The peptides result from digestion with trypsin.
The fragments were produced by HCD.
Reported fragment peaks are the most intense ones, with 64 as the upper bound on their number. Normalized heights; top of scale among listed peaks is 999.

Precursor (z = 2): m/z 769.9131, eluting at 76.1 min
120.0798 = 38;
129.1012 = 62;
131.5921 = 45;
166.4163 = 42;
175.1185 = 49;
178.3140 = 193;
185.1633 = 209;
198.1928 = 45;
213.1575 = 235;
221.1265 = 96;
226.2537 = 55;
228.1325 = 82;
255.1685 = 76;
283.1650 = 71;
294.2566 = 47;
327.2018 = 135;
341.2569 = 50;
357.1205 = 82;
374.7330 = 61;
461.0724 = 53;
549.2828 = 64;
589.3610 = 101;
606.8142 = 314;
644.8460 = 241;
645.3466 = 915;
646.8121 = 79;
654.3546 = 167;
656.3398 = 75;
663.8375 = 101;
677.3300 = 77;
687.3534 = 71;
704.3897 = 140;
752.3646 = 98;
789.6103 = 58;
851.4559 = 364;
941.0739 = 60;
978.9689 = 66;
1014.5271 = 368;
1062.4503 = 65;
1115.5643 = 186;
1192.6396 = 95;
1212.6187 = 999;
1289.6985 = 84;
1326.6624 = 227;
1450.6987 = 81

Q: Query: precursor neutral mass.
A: The calculation (m/z − 1.00728) × 2 returns 1537.812 Da.

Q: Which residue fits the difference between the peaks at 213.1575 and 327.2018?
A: The step is 114.0443; asparagine (N) has residue mass 114.0429 and matches it.

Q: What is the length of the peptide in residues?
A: Residue count: 13.

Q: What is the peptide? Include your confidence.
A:
1) VLNPTYFDSLTIR 99%

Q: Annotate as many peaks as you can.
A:
| m/z | ion |
|---|---|
| 1212.62 | y10 |
| 1014.53 | y8 |
| 851.46 | y7 |
| 606.81 | y10++ |
| 213.16 | b2 |
| 1326.66 | y11 |
| 185.16 | a2 |
| 1115.56 | y9 |
| 704.39 | y6 |
| 327.20 | b3 |
| 589.36 | y5 |
| 663.84 | y11++ |
| 228.13 | int. LN |
| 687.35 | y6-NH3 |
| 549.28 | y9-H2O++ |
| 175.12 | y1 |
| 120.08 | imm(F) |

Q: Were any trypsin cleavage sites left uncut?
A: No site was missed.